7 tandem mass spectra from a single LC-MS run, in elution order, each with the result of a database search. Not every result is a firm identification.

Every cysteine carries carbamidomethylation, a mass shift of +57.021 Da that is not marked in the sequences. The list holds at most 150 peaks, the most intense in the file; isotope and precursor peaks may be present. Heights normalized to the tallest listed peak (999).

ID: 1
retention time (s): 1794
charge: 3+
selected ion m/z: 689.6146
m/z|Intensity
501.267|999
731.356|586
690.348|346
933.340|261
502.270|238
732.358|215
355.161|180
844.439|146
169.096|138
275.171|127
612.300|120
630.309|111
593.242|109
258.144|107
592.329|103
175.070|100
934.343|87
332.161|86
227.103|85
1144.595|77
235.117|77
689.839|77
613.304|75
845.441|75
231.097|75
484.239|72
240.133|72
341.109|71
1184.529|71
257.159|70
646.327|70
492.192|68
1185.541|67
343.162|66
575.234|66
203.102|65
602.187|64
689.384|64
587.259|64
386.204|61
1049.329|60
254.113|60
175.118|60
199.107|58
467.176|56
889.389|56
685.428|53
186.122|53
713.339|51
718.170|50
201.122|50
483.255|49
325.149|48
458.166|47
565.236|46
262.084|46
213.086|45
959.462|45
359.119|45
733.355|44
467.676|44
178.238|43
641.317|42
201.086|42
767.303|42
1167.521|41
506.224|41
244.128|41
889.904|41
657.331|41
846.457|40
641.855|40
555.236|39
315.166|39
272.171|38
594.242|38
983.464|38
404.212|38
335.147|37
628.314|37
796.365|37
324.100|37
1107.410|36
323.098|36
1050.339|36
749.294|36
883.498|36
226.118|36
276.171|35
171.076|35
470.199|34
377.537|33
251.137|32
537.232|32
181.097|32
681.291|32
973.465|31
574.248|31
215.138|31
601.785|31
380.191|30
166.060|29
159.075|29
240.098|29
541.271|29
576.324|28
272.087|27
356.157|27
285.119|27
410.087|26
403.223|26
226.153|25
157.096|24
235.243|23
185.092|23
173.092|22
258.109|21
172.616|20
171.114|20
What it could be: {"SSPAYCTSS(+79.97)SDITEPEQK": "45%", "SSPAYCTS(+79.97)SSDITEPEQK": "40%", "SSPAYCTSSS(+79.97)DITEPEQK": "15%"}
The site of the modification is ambiguous.
Explained peaks, taking the likeliest candidate: SP-28 internal = 157.096 | PA internal = 169.096 | b2 = 175.070 | SP internal = 185.092 | EP-28 internal = 199.107 | TE-28 internal = 203.102 | TE-18 internal = 213.086 | IT internal = 215.138 | EP internal = 227.103 | TE internal = 231.097 | EQ-18 internal = 240.098 | a3 = 244.128 | y4^2+ = 251.137 | b3-18 = 254.113 | y2-18 = 257.159 | EQ internal = 258.109 | y2-17 = 258.144 | CT internal = 262.084 | y2 = 275.171 | y2 isotope = 276.171 | a4 = 315.166 | YC internal = 324.100 | b4-18 = 325.149 | PAY internal = 332.161 | b4 = 343.162 | PEQ internal = 355.161 | y3-18 = 386.204 | y3 = 404.212 | y4-18 = 483.255 | y4-17 = 484.239 | PAYC internal = 492.192 | y4 = 501.267 | y4 isotope = 502.270 | b5 = 506.224 | PAYCT internal = 593.242 | PAYCT internal isotope = 594.242 | y11-98^2+ = 601.785 | y5-18 = 612.300 | y5-18 isotope = 613.304 | y5 = 630.309 | y6-18 = 713.339 | y6 = 731.356 | y6 isotope = 732.358 | y6 2nd isotope = 733.355 | b7-18 = 749.294 | b7 = 767.303 | y7 = 844.439 | y7 isotope = 845.441 | y8 = 959.462

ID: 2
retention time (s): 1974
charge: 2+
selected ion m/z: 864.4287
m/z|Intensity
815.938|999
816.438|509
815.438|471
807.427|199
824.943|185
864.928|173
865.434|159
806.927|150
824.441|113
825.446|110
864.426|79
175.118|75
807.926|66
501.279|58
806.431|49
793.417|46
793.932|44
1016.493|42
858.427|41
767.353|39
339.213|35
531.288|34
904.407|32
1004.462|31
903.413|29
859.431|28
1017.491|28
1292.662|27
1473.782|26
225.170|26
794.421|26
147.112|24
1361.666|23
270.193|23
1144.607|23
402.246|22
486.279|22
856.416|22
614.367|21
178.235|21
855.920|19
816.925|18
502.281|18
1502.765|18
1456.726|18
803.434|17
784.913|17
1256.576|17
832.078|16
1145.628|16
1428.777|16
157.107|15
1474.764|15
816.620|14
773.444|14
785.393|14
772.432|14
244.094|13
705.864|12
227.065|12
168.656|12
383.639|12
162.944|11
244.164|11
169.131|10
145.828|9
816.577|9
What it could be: {"RIS(+79.97)FKGTPTEEQVR": "99%"}
Formula: C71H119N22O26P; Precursor error: +1.4 ppm
Explained peaks: y1-18 = 157.107 | y1 = 175.118 | b2 = 270.193 | b3-98 = 339.213 | y3 = 402.246 | b4-98 = 486.279 | y4 = 531.288 | b5-98 = 614.367 | b7-98 = 772.432 | p-98^2+ = 815.438 | p-17^2+ = 855.920 | p-17^2+ isotope = 856.416 | y7 = 858.427 | y7 isotope = 859.431 | p^2+ = 864.426 | y9 = 1016.493 | y9 isotope = 1017.491 | y10 = 1144.607 | y13-98 = 1473.782

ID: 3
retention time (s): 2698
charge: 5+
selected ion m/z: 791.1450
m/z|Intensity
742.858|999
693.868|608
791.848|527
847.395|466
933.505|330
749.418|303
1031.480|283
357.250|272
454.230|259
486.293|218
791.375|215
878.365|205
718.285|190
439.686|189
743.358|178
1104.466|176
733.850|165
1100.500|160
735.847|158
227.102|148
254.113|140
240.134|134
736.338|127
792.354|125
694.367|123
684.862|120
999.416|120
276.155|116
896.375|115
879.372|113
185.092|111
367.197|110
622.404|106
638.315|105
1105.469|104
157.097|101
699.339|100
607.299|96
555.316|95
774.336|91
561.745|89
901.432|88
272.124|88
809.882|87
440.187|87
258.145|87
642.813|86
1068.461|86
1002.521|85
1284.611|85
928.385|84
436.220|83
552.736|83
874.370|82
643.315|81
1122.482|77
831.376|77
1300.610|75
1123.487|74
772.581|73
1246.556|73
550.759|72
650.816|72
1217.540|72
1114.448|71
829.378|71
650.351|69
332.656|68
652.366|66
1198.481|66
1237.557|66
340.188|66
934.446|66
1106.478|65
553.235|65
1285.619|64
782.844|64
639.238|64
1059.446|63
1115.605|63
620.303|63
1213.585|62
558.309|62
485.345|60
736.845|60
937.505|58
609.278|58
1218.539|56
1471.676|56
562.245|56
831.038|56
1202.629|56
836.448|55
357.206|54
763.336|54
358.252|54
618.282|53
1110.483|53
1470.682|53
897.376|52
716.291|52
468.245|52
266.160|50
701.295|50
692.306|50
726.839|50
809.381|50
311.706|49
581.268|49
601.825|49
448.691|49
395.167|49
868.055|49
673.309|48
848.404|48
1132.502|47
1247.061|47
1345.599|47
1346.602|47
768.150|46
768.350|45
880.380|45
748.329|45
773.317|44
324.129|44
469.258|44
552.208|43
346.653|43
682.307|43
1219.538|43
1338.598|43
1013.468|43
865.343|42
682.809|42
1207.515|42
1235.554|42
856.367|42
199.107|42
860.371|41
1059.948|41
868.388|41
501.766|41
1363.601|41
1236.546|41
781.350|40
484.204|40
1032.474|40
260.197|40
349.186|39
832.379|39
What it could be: {"EKEDAHADPEIQPMKEDDGTFGEYS(+79.97)DAEDHKPLK": "90%"}
Formula: C165H248N43O66PS; Precursor error: +1.4 ppm
Explained peaks: b3-18^2+ = 185.092 | b2-18 = 240.134 | b2 = 258.145 | y2 = 260.197 | y5^2+ = 311.706 | DAH internal = 324.129 | PEI internal = 340.188 | b6-18^2+ = 346.653 | y3 = 357.250 | y3 isotope = 358.252 | DAHA internal = 395.167 | b8-18^2+ = 439.686 | b8-18^2+ isotope = 440.187 | b8^2+ = 448.691 | PEIQ internal = 468.245 | y8^2+ = 469.258 | b4-18 = 484.204 | y4 = 485.345 | b10-18^2+ = 552.736 | b10-18^2+ isotope = 553.235 | b10^2+ = 561.745 | b10^2+ isotope = 562.245 | b11-18^2+ = 609.278 | b11^2+ = 618.282 | y5 = 622.404 | y11-98^2+ = 642.813 | y11-98^2+ isotope = 643.315 | b12-18^2+ = 673.309 | b12^2+ = 682.307 | b12^2+ isotope = 682.809 | b6-18 = 692.306 | PMKEDD internal = 716.291 | y13-98^2+ = 735.847 | b7-18 = 763.336 | b7 = 781.350 | y14-98^2+ = 809.381 | y14-98^2+ isotope = 809.882 | b8-18 = 878.365 | b8-18 isotope = 879.372 | b8-18 2nd isotope = 880.380 | b8 = 896.375 | b8 isotope = 897.376 | y8 = 937.505 | b19^2+ = 1068.461 | b10-18 = 1104.466 | b10-18 isotope = 1105.469 | b10-18 2nd isotope = 1106.478 | b20-17^2+ = 1110.483 | b11-18 = 1217.540 | b11-18 isotope = 1218.539 | b11-18 2nd isotope = 1219.538 | b11 = 1235.554 | y11-98 = 1284.611 | y11-98 isotope = 1285.619 | b12-18 = 1345.599 | b12-18 isotope = 1346.602 | y13-98 = 1470.682 | y13-98 isotope = 1471.676

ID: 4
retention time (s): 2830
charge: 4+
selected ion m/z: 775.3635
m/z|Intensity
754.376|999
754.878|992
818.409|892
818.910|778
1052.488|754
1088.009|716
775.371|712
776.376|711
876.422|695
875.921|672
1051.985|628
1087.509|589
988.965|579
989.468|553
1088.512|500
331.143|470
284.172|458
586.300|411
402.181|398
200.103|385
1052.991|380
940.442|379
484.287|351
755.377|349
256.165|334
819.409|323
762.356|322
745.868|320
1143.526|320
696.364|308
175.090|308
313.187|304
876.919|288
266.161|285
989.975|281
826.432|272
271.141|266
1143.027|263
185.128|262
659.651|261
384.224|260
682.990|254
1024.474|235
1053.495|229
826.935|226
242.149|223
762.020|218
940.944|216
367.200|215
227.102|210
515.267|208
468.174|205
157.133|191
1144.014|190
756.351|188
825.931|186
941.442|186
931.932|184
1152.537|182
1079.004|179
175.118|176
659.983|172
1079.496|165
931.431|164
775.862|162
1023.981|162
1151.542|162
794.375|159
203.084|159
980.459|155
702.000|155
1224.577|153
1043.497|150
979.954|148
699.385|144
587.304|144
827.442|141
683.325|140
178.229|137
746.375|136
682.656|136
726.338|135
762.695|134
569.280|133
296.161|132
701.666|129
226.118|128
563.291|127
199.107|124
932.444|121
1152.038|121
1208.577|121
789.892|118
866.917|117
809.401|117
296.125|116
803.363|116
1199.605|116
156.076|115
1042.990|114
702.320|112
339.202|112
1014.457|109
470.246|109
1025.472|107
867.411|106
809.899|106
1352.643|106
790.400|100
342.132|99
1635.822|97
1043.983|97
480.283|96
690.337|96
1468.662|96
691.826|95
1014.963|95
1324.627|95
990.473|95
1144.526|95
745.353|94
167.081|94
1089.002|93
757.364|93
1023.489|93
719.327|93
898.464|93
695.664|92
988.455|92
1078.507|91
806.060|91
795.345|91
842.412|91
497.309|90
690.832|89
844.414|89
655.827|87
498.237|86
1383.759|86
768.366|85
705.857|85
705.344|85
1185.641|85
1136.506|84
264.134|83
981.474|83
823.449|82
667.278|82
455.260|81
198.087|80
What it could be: {"MAQALALQAGS(+79.97)PEDGAPPRGSESTPDSLHK": "99%"}
Formula: C126H205N38O49PS; Precursor error: +2.4 ppm
Explained peaks: AL-28 internal = 157.133 | a2 = 175.090 | AL internal = 185.128 | TP internal = 199.107 | AQ internal = 200.103 | b2 = 203.084 | GAP internal = 226.118 | PE internal = 227.102 | LQ internal = 242.149 | ALA internal = 256.165 | y2-18 = 266.161 | AQA internal = 271.141 | y2 = 284.172 | QAL internal = 313.187 | b3 = 331.143 | PED internal = 342.132 | AQAL internal = 384.224 | b4 = 402.181 | y4 = 484.287 | b5-17 = 498.237 | b5 = 515.267 | b6-17 = 569.280 | b6 = 586.300 | b6 isotope = 587.304 | y19^3+ = 659.651 | y19^3+ isotope = 659.983 | y6 = 696.364 | b7 = 699.385 | y13^2+ = 705.857 | y14-17^2+ = 745.868 | y14-17^2+ isotope = 746.375 | y14^2+ = 754.376 | y14^2+ isotope = 754.878 | y14^2+ 2nd isotope = 755.377 | y15^2+ = 789.892 | y15^2+ isotope = 790.400 | y16-18^2+ = 809.401 | y16-18^2+ isotope = 809.899 | y16^2+ = 818.409 | y16^2+ isotope = 818.910 | y16^2+ 2nd isotope = 819.409 | y17-18^2+ = 866.917 | y17-18^2+ isotope = 867.411 | y17^2+ = 875.921 | y17^2+ isotope = 876.422 | y17^2+ 2nd isotope = 876.919 | y18-18^2+ = 931.431 | y18-18^2+ isotope = 931.932 | y18^2+ = 940.442 | y18^2+ isotope = 940.944 | y18^2+ 2nd isotope = 941.442 | y19-18^2+ = 979.954 | y19-18^2+ isotope = 980.459 | y19^2+ = 988.965 | y19^2+ isotope = 989.468 | y19^2+ 2nd isotope = 989.975 | y19^2+ 3rd isotope = 990.473 | y20-98^2+ = 1023.489 | y21-98^2+ = 1051.985 | y21-98^2+ isotope = 1052.488 | y21-98^2+ 2nd isotope = 1052.991 | y21-98^2+ 3rd isotope = 1053.495 | y22-98^2+ = 1087.509 | y22-98^2+ isotope = 1088.009 | y22-98^2+ 2nd isotope = 1088.512 | y22^2+ = 1136.506 | y23-98^2+ = 1151.542 | y23-98^2+ isotope = 1152.038 | y23-98^2+ 2nd isotope = 1152.537 | y16 = 1635.822

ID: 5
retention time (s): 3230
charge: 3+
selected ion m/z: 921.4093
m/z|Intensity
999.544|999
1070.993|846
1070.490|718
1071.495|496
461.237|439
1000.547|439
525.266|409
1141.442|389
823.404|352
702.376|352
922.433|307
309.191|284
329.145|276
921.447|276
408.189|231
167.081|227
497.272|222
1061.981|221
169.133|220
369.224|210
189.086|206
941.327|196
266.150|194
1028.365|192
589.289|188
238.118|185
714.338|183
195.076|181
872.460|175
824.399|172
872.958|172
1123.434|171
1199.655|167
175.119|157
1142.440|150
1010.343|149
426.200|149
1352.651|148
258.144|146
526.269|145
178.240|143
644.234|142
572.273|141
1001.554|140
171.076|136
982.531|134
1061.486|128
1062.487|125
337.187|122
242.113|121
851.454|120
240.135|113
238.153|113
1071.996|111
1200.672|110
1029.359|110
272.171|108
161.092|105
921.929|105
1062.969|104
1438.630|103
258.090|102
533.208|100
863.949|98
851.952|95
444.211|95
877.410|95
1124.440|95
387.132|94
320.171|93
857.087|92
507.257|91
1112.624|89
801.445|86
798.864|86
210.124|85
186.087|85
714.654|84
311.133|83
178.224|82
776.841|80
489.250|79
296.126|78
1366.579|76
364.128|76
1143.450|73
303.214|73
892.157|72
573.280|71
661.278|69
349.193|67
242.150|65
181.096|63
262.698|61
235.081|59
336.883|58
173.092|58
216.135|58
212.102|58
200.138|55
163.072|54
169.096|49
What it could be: {"STAS(+79.97)PVPCEEQCHSLPTVLQGQEK": "85%"}
Formula: C111H181N32O44PS2; Precursor error: -1.0 ppm
Explained peaks: a2 = 161.092 | b2-18 = 171.076 | TA internal = 173.092 | QG internal = 186.087 | b2 = 189.086 | b3-18 = 242.113 | LQ internal = 242.150 | PC internal = 258.090 | y2-18 = 258.144 | b4-98 = 329.145 | S(+79.97)PV internal = 364.128 | PCE internal = 387.132 | b5-98 = 426.200 | y4-17 = 444.211 | y4 = 461.237 | b6-98 = 525.266 | b6-98 isotope = 526.269 | y5 = 589.289 | PCEEQ internal = 644.234 | y6 = 702.376 | y7 = 801.445 | y9 = 999.544 | y9 isotope = 1000.547 | y9 2nd isotope = 1001.554 | y18-18^2+ = 1061.486 | y18-17^2+ = 1061.981 | y18-17^2+ isotope = 1062.487 | y18^2+ = 1070.490 | y18^2+ isotope = 1070.993 | y18^2+ 2nd isotope = 1071.495 | y18^2+ 3rd isotope = 1071.996 | y10 = 1112.624 | y11 = 1199.655

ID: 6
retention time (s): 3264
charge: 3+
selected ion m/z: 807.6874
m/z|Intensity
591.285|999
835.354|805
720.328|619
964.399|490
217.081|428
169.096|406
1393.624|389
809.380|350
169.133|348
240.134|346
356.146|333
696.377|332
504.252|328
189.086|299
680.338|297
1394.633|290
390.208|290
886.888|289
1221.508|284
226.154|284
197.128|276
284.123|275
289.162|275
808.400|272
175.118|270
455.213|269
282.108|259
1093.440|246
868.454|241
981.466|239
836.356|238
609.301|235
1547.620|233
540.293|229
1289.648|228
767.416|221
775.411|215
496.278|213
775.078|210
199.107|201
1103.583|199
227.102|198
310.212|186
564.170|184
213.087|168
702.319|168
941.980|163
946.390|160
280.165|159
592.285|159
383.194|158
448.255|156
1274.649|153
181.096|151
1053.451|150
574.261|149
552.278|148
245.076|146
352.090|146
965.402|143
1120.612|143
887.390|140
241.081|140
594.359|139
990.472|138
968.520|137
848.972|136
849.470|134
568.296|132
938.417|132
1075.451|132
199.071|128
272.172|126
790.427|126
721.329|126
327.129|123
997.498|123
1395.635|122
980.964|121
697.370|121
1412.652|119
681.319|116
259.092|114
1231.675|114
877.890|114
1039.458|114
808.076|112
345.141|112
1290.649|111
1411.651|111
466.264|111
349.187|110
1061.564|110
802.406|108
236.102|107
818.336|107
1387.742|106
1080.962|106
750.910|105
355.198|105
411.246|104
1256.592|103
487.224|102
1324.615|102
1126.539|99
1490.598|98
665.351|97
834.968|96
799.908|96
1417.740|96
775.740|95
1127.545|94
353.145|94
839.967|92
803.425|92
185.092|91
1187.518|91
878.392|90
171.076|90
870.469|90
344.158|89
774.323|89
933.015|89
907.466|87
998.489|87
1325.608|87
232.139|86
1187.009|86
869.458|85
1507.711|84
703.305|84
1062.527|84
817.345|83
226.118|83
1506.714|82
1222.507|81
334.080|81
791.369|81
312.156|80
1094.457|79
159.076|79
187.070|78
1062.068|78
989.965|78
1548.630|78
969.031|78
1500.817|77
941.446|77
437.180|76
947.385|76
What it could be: {"SEQPEEVLSS(+79.97)EEETAGVEHVR": "70%", "SEQPEEVLS(+79.97)SEEETAGVEHVR": "25%"}
The site of the modification is ambiguous.
Explained peaks, taking the likeliest candidate: y1 = 175.118 | a2 = 189.086 | b2-18 = 199.071 | b2 = 217.081 | b3-18 = 327.129 | b3 = 345.141 | y3 = 411.246 | y4 = 540.293 | y6 = 696.377 | y7 = 767.416 | y8 = 868.454 | y8 isotope = 869.458 | y8 2nd isotope = 870.469 | b9-18 = 981.466 | y18-98^2+ = 989.965 | y18-98^2+ isotope = 990.472 | y9 = 997.498 | y19-17^2+ = 1094.457 | y10 = 1126.539 | y10 isotope = 1127.545 | y12-98 = 1324.615 | y12-98 isotope = 1325.608 | y13-98 = 1411.651 | y13-98 isotope = 1412.652

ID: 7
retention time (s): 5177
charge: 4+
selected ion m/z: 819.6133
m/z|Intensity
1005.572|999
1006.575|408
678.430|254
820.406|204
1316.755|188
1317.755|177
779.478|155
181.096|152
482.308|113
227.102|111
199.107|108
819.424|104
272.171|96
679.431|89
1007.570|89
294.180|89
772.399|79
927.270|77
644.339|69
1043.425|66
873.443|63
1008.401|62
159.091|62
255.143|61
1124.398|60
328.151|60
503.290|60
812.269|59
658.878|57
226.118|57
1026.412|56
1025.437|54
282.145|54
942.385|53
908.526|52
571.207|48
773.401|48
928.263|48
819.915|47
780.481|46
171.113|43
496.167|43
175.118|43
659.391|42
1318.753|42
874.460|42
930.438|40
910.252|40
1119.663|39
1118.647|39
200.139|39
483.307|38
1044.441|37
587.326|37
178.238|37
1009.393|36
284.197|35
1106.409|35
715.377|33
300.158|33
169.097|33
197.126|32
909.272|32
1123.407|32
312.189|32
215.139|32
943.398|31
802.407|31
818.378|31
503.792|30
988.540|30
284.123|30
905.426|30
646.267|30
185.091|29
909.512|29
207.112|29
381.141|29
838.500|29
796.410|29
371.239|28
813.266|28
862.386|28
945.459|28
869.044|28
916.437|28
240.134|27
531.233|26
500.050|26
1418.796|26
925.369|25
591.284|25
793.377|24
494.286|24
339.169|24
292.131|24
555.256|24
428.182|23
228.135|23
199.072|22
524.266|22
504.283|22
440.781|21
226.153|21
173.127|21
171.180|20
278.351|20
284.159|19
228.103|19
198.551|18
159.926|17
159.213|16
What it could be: {"SGAWFFGS(+79.97)GPQQPSQDGTLSDTATGAGSEVPR": "20%", "SGAWFFGSGPQQPSQDGTLS(+79.97)DTATGAGSEVPR": "15%", "SGAWFFGSGPQQPS(+79.97)QDGTLSDTATGAGSEVPR": "15%", "SGAWFFGSGPQQPSQDGTLSDT(+79.97)ATGAGSEVPR": "10%"}
The site of the modification is ambiguous.
Explained peaks, taking the likeliest candidate: immonium W = 159.091 | y1 = 175.118 | y2-17 = 255.143 | y2 = 272.171 | y3 = 371.239 | b5-18 = 531.233 | y5 = 587.326 | y6 = 644.339 | y7 = 715.377 | y8 = 772.399 | y8 isotope = 773.401 | y9 = 873.443 | y19-17^2+ = 916.437

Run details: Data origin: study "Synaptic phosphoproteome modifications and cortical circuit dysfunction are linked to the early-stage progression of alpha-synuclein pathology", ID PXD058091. The biological source of the sample is Mus musculus. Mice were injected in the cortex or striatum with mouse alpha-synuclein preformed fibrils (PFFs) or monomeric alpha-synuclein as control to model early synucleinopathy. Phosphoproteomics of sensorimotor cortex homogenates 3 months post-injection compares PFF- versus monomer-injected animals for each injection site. Experimental condition: strain: C57; material: sensorimotor cortex homogenate; treatment: alpha-synuclein preformed fibrils; time: 3 months post-injection; extract: phosphopeptide enrichment (PolyMAC). Cleaved with trypsin. MS/MS on Orbitrap Fusion Lumos, fragmentation by HCD.